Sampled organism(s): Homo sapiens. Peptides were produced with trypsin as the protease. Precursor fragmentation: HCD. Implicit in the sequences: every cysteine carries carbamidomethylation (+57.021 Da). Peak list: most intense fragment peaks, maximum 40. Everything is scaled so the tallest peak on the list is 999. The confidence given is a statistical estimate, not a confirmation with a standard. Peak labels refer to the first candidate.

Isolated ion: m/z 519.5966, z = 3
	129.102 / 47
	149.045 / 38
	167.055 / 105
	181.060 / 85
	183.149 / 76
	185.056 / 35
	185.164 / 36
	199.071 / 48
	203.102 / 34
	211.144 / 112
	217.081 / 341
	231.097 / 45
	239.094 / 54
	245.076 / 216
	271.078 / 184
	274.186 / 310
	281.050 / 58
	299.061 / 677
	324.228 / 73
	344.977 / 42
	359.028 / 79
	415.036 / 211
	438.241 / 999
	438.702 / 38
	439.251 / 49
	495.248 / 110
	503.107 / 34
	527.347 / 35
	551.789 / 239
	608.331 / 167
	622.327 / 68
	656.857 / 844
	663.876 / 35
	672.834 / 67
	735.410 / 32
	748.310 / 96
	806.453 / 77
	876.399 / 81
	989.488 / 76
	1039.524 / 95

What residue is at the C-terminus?
Arginine [R].

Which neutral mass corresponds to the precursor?
By the relation M = (m/z − 1.00728) × 3, M is 1555.768 Da.

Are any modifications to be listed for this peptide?
Yes; deamidation on N1.

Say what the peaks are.
PL-CO internal	183.149
PL internal	211.144
a2	217.081
b2	245.076
y2	274.186
PLI internal	324.228
y11^3	438.241
y7^2	438.702
y8^2	495.248
y9^2	551.789
y10^2	608.331
y11^2	656.857
y6	748.310
y7	876.399
y8	989.488
b9	1039.524

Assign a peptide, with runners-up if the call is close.
N(deam)EPLIIKDDEDVR
Estimated probability: 99%